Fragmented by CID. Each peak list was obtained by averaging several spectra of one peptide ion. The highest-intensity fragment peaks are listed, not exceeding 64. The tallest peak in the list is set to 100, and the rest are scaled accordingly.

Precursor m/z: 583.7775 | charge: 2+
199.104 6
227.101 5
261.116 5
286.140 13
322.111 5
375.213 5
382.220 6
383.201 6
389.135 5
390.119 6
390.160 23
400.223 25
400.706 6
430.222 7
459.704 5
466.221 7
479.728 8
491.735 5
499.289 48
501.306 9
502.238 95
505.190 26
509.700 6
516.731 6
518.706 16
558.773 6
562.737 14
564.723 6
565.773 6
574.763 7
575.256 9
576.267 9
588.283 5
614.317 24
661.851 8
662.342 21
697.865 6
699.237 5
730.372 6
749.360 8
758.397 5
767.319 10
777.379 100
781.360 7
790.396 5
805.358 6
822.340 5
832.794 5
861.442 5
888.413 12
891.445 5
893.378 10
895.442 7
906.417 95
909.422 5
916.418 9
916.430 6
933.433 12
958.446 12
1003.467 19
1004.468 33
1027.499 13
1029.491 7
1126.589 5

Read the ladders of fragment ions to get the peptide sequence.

The precursor has m/z 583.7775 and charge 2+, which gives a neutral mass of 1165.540 Da.

The y ladder begins at 19.018 (water plus a proton) and is read from the C-terminus:
y? 400.223: +381.205 = a stretch that the mass alone does not identify
y? 499.289: +99.066 = V
y? 614.317: +115.028 = D
y? 777.379: +163.062 = Y
y? 906.417: +129.038 = E
y? 1003.467: +97.050 = P
MH+ minus the last y ion: 163.08 = Y

Beginning at a proton (1.007), read the b ions from the N-terminus:
b2 261.116: +260.109 = possibly L/I + M(+15.99), or P + Y (order not shown)
b3 390.160: +129.044 = E
b? 767.319: +377.159 = a stretch that the mass alone does not identify
End of the b ladder to MH+ - H2O: 381.22 = a stretch that the mass alone does not identify

So far the sequence reads YPEYDV[gap 381.205], with masses in place of the unread parts.

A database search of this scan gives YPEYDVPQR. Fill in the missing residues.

381.205: PQR, 381.212 by calculation
Total: 1165.540 Da calculated, 1165.540 Da from the precursor.

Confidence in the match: 99%
Peak labels:
- 199.104: int PE-CO
- 227.101: int PE
- 261.116: b(2)
- 382.220: y(3)-H2O
- 383.201: y(3)-NH3
- 390.160: b(3)
- 400.223: y(3)
- 499.289: y(4)
- 502.238: y(8)^2
- 505.190: int PEYD
- 574.763: p-H2O^2
- 575.256: p-NH3^2
- 614.317: y(5)
- 767.319: b(6)
- 777.379: y(6)
- 888.413: y(7)-H2O
- 906.417: y(7)
- 1003.467: y(8)